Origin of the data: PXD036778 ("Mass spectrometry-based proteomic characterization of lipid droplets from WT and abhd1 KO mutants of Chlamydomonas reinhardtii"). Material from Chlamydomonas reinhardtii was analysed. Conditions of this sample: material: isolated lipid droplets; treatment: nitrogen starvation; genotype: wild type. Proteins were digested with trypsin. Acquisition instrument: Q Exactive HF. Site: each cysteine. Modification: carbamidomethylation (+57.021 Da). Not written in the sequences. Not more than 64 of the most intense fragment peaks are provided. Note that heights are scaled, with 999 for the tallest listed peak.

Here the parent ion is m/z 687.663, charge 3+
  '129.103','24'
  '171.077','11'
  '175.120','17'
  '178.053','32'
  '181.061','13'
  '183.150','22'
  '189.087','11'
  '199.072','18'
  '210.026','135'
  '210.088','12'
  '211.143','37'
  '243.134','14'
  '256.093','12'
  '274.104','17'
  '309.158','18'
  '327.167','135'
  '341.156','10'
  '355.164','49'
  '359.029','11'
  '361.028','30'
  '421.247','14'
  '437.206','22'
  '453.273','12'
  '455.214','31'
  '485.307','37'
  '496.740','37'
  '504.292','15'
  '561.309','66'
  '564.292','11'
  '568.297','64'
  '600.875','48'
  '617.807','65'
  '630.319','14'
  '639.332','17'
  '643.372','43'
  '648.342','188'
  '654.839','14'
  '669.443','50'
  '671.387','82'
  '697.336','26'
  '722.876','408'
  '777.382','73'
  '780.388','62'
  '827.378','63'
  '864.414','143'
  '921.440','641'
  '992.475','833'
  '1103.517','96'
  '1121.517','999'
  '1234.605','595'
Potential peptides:
- ESGVEDPLLEAGSESGGGSKR - 99%
Elemental formula: C83H137N25O36
Intensity explained: 84%
Backbone bonds with an ion: 13 of 20
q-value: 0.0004
Explained peaks:
175.120	y1
183.150	int PL-CO
189.087	a2
199.072	b2-H2O
211.143	int PL
243.134	int LE
256.093	b3-H2O
274.104	b3
355.164	b4-H2O
453.273	int PLLE
455.214	int EDPL
496.740	y11++
504.292	y5
561.309	y6
617.807	y13++
648.342	y7
722.876	y15++
777.382	y8
780.388	y16++
827.378	b8
864.414	y9
921.440	y10
992.475	y11
1103.517	y12-H2O
1121.517	y12
1234.605	y13